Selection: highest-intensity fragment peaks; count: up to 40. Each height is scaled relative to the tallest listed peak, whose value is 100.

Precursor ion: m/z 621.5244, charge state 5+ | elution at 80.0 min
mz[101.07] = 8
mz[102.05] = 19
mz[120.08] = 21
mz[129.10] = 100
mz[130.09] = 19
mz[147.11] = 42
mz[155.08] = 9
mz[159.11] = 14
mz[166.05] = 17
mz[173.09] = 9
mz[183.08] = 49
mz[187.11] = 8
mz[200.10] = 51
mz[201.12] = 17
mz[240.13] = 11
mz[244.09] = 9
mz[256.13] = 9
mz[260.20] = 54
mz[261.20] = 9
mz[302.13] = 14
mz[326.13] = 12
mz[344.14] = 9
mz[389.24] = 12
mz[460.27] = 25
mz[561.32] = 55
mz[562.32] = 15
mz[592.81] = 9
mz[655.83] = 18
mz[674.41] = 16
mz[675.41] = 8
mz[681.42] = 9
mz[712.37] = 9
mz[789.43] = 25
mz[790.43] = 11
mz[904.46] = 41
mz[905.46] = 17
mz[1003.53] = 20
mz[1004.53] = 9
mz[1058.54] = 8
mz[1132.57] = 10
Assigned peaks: nothing assigned
Possible identities: unidentified

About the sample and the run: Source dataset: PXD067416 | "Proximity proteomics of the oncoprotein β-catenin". The origin of the sample is Homo sapiens. The sample: strain: HEK293T; material: cells, streptavidin pull-down of biotinylated proteins; treatment: biotin; dose: 500 µM biotin; time: 3 h biotin labelling; medium: DMEM with 10% fetal bovine serum. Enzyme: trypsin. Mass spectrometer: LTQ Orbitrap Velos. Fragmentation method: HCD. Fragments were measured at unit resolution, so match them within 0.5 m/z.